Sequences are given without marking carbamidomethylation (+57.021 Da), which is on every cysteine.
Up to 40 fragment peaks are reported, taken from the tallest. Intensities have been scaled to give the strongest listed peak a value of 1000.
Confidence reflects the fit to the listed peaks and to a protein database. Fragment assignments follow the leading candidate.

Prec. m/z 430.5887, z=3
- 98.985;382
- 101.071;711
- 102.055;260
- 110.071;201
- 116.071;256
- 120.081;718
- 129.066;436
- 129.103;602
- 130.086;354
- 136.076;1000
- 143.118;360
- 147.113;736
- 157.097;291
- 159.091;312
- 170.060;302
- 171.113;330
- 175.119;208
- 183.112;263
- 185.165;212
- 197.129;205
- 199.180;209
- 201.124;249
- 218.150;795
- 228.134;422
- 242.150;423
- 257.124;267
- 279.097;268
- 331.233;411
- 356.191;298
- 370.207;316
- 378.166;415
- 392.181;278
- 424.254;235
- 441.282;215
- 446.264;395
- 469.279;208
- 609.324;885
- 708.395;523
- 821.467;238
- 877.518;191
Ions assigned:
136.076 imm(Y)
609.324 y5
218.150 y2
147.113 y1
101.071 a2
129.103 y1-H2O
708.395 y6
129.066 b2
242.150 internal GAL
228.134 b3
378.166 internal VYD
331.233 y3
446.264 y4
143.118 internal AV-CO
130.086 y1-NH3
171.113 internal AV
356.191 b5
157.097 internal VG
392.181 internal YDI
279.097 internal YD
201.124 y2-NH3
821.467 y7
441.282 a6
469.279 b6
Top hit: GAVGALLVYDIAK
P(correct): 99%
PTMs: none
Chemical formula: C60H100N14O17
Precursor error: +4.0 ppm
Intensity explained: 70%
Cleavages seen: 10 of 12
Measured neutral mass: 1288.744 Da

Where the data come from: Enzymatic digestion was performed using trypsin. The data were collected using HCD fragmentation.